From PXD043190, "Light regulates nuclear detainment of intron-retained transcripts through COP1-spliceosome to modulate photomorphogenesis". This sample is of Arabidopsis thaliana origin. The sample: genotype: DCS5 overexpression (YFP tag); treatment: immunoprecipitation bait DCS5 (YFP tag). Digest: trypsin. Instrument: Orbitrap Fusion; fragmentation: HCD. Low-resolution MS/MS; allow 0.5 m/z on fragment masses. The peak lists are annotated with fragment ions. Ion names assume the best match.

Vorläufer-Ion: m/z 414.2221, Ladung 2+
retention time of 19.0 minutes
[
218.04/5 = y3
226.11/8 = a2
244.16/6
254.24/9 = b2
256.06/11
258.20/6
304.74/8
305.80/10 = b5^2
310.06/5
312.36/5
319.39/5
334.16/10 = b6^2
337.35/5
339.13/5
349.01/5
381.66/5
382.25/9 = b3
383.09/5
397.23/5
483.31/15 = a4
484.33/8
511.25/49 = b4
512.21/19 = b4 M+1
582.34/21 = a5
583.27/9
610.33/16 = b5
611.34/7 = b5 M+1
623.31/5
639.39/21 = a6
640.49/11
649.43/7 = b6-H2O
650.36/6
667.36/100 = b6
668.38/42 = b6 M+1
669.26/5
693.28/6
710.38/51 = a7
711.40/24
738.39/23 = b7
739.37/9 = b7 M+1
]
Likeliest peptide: RPQEVGAA (0.99)
Chemical formula: C34H58N12O12 | Calculated monoisotopic mass: 826.4297 Da | Mass error: -0.1 ppm | Explained intensity: 74% | Cleavages seen: 6 of 7 | Peptide ends: one end was not made by the enzyme